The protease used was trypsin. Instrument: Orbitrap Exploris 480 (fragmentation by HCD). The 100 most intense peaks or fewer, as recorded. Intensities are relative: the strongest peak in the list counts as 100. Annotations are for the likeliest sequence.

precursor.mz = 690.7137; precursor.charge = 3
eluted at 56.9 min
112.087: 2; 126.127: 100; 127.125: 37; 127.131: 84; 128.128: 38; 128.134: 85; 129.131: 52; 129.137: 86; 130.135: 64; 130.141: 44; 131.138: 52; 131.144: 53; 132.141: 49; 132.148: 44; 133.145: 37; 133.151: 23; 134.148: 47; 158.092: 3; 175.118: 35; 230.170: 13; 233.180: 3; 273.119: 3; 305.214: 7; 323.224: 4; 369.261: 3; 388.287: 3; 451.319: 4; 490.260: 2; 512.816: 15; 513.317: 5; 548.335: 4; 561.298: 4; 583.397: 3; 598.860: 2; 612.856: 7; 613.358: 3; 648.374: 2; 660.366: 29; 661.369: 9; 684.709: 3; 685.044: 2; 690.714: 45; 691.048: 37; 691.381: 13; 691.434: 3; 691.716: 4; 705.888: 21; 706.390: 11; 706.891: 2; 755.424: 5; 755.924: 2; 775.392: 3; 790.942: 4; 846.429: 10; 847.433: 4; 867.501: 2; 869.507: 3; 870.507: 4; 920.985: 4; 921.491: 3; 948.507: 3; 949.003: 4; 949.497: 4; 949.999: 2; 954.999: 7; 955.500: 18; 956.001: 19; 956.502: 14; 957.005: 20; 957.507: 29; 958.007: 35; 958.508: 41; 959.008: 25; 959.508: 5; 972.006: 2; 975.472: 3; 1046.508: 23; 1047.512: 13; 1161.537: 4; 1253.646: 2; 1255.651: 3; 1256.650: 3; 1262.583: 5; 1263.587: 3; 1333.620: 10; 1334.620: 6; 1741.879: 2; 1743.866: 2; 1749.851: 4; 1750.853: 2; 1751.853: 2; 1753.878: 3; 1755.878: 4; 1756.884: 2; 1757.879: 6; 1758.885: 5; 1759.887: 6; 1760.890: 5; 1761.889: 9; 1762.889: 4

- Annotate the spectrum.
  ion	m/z
y1	175.118
y4	490.260
y5	561.298
y6	660.366
y7	775.392
y8	846.429
y9	975.472
y10	1046.508
y11	1161.537
y12	1262.583
y13	1333.620
b1++	369.261
b4++	512.816
b5++	548.335
b6++	612.856
b7++	648.374
b8++	705.888
b9++	755.424
b10++	790.942
b13++	948.507
y1-NH3	158.092
y2-NH3	273.119
parent-H2O+++	684.709
parent+++	690.714
Imm-R-NH3	112.087
cleaved tag	305.214
reporter ion	126.127
reporter ion	127.125
reporter ion	127.131
reporter ion	128.128
reporter ion	128.134
reporter ion	129.131
reporter ion	129.137
reporter ion	130.135
reporter ion	130.141
reporter ion	131.138
reporter ion	131.144
reporter ion	132.141
reporter ion	132.148
reporter ion	133.145
reporter ion	133.151
reporter ion	134.148
b4++ isotope	513.317
b6++ isotope	613.358
y6 isotope	661.369
parent-H2O+++ isotope	685.044
parent+++ isotope	691.048
parent+++ 2nd isotope	691.381
parent+++ 3rd isotope	691.716
b8++ isotope	706.390
b8++ 2nd isotope	706.891
b9++ isotope	755.924
y8 isotope	847.433
b13++ isotope	949.003
b13++ 2nd isotope	949.497
b13++ 3rd isotope	949.999
y10 isotope	1047.512
y12 isotope	1263.587
y13 isotope	1334.620

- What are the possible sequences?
  (tmtpro)-K(tmtpro)ATDAEADVASLN(deam)R (99%)

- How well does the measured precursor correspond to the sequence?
  Calc. m/z 690.7156, error -2.8 ppm.

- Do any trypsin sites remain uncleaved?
  The enzyme failed to cut after K1, giving a count of 1.

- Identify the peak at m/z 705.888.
  The signal at m/z 705.888 is annotated b8++: the first 8 residues (KATDAEAD), charge 2+.